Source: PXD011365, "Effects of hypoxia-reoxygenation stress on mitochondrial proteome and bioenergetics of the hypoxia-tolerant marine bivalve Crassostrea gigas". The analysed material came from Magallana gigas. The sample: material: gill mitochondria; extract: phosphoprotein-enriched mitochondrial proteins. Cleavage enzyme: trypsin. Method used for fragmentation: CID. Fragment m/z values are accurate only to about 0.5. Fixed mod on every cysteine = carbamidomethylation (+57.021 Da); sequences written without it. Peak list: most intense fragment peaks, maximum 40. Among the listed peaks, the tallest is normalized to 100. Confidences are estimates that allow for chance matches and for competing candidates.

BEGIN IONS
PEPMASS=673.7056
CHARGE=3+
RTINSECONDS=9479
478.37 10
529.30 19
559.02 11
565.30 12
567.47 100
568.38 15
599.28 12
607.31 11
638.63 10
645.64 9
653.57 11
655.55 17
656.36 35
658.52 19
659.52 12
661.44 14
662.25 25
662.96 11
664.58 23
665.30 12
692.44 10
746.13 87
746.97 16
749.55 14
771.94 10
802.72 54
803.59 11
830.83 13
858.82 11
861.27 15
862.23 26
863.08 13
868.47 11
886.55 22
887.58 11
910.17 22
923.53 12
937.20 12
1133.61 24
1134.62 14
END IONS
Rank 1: NSTIIFPLPINMLSSIMK, 0.90
Modifications: none
Precursor mass error: +0.3 ppm
Share of listed intensity explained: 49%
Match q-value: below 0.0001
Residues the ladder does not order: N1-I4, F6-L8, P9-I10, N11-L13, S15-M17
Annotated peaks: y4 478.37, y5 565.30, y8 923.53, y10 1133.61, y10++ 567.47, y13++ 746.13, y14++ 802.72, b5 529.30, b8 886.55, b17++ 937.20, b8-H2O 868.47, b8 isotope 887.58, y10 isotope 1134.62